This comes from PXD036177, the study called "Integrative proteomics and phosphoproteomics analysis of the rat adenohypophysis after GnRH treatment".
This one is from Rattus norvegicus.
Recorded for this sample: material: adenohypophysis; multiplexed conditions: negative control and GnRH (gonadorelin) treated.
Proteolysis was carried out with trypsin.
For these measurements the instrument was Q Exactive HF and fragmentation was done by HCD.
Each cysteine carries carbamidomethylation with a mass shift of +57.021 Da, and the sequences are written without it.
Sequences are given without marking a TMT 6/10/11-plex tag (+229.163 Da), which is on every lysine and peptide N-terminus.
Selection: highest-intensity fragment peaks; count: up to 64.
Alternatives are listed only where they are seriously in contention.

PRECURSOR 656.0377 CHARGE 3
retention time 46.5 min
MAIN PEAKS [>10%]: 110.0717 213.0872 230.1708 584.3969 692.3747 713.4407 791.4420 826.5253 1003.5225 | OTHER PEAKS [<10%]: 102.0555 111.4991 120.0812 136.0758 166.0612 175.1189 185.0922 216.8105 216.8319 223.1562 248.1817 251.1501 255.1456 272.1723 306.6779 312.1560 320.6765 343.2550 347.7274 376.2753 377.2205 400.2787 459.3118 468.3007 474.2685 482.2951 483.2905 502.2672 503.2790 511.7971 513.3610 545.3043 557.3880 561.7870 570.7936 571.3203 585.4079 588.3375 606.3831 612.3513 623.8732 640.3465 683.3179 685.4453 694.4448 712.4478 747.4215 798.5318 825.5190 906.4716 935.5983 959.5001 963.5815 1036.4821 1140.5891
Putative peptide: IGLAELHPDVFATTPR (confidence 0.99)
Precursor mass error: +1.3 ppm | Backbone bonds with an ion: 14 of 15 | Residues whose order the peaks leave open: none
Fragment assignments: 110.07 is H immonium; 1003.52 is y9; 713.44 is b5; 826.53 is b6; 791.44 is y7; 692.37 is y6; 584.40 is b4; 213.09 is int. PD; 230.17 is whole tag; 906.47 is y8; 545.30 is y5; 513.36 is b3; 312.16 is int. PDV; 482.30 is b7 2+; 798.53 is a6; 963.58 is b7; 588.34 is b9 2+; 255.15 is y2-NH3; 502.27 is y9 2+; 685.45 is a5; 251.15 is int. LH; 120.08 is F immonium; 343.26 is b1; 102.06 is E immonium; 175.12 is y1; 474.27 is y4; 561.79 is y10-H2O 2+; 185.09 is int. PD-CO; 1140.59 is y10; 272.17 is y2; 570.79 is y10 2+; 223.16 is int. LH-CO; 400.28 is b2